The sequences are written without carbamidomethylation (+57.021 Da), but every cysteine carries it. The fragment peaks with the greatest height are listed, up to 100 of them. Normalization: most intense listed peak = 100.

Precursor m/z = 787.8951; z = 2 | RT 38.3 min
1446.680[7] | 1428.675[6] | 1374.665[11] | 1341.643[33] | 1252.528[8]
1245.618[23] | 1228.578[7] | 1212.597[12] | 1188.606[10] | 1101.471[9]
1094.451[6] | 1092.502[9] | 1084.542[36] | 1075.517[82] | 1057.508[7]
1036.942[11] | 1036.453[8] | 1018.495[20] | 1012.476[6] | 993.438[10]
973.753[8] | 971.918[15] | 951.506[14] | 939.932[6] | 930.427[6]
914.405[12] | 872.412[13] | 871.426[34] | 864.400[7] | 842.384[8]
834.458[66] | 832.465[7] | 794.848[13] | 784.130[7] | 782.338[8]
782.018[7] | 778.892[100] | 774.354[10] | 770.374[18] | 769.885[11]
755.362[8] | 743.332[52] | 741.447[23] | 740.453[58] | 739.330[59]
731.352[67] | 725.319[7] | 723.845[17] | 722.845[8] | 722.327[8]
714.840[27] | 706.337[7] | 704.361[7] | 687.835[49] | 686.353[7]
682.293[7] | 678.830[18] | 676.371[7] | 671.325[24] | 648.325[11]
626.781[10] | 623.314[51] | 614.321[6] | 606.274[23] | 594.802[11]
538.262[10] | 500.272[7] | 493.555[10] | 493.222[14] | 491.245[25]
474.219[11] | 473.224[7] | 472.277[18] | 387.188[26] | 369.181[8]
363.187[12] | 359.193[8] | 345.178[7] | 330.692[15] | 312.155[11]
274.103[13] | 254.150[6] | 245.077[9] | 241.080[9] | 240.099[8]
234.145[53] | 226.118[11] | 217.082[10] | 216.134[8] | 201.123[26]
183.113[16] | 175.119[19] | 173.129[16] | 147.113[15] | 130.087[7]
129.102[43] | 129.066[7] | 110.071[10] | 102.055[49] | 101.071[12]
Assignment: LSEGLGFKHDQESK
Assignment confidence: 99%
Elemental formula: C68H107N19O24; Calculated monoisotopic mass: 1573.7736 Da; Intensity explained: 64%; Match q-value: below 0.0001
Peak assignments: 147.113 -> y1, 234.145 -> y2, 363.187 -> y3, 491.245 -> y4, 606.274 -> y5, 743.332 -> y6, 871.426 -> y7, 1018.495 -> y8, 1075.517 -> y9, 538.262 -> y9 2+, 1188.606 -> y10, 594.802 -> y10 2+, 1245.618 -> y11, 623.314 -> y11 2+, 1374.665 -> y12, 687.835 -> y12 2+, 731.352 -> y13 2+, 201.123 -> b2, 387.188 -> b4, 500.272 -> b5, 704.361 -> b7, 1084.542 -> b10, 1212.597 -> b11, 1341.643 -> b12, 671.325 -> b12 2+, 1428.675 -> b13, 714.840 -> b13 2+, 129.102 -> y1-H2O, 130.087 -> y1-NH3, 216.134 -> y2-H2O, 345.178 -> y3-H2O, 474.219 -> y4-NH3, 725.319 -> y6-H2O, 1057.508 -> y9-H2O, 678.830 -> y12-H2O 2+, 722.845 -> y13-NH3 2+, 183.113 -> b2-H2O, 312.155 -> b3-H2O, 686.353 -> b7-H2O, 951.506 -> b9-H2O, 173.129 -> a2, 359.193 -> a4, 472.277 -> a5, 676.371 -> a7, 778.892 -> parent-H2O 2+, 217.082 -> SE internal, 274.103 -> SEG internal, 101.071 -> immonium Q, 102.055 -> immonium E, 110.071 -> immonium H

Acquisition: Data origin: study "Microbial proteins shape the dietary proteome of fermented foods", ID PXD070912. Conditions of this sample: material: tempeh; extract: SDS lysate, S-Trap tryptic peptides. Cleavage enzyme: trypsin. Fragmentation: HCD; instrument: Orbitrap Exploris 480.